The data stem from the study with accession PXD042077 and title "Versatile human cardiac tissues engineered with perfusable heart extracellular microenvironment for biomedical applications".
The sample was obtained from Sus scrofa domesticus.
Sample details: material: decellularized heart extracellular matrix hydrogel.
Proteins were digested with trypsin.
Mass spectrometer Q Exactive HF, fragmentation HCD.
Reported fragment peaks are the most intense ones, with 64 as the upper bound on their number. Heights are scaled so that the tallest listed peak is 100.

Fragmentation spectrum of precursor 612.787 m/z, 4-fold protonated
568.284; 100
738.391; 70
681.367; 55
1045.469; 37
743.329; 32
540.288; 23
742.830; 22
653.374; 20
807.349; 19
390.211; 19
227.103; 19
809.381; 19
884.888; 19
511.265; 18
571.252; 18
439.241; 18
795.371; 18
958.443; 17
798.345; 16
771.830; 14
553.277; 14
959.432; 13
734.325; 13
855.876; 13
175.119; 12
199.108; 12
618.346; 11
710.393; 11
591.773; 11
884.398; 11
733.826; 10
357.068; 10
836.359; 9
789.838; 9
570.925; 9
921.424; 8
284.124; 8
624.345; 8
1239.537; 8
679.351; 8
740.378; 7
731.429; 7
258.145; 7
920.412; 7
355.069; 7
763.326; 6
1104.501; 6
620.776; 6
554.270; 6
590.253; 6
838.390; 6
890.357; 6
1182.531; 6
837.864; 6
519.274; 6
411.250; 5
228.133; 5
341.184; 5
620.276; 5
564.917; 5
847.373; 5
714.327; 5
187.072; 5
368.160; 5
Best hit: [+57.0215]-RPGAELGPEGSTGHSYNQYSQR, 0.65
Measured neutral mass: 2447.119 Da
Interpreted peaks: {"175.119": "y1", "187.072": "internal EG", "199.108": "internal PE-CO", "227.103": "internal PE", "284.124": "internal GPE", "341.184": "b6(2+)", "390.211": "y3", "411.250": "a4", "439.241": "b4", "511.265": "b10(2+)", "540.288": "a5", "553.277": "y4", "568.284": "b5", "570.925": "y15(3+)", "591.773": "y9(2+)", "620.276": "y10(2+)", "620.776": "y10(2+) isotope", "653.374": "a6", "681.367": "b6", "710.393": "a7", "714.327": "y12(2+)", "733.826": "y13-H2O(2+)", "734.325": "y13-NH3(2+)", "738.391": "b7", "742.830": "y13(2+)", "743.329": "y13(2+) isotope", "795.371": "y6", "798.345": "y14-H2O(2+)", "807.349": "y14(2+)", "847.373": "y15-NH3(2+)", "855.876": "y15(2+)", "884.398": "b17(2+)", "958.443": "y7", "1045.469": "y8", "1182.531": "y9", "1239.537": "y10"}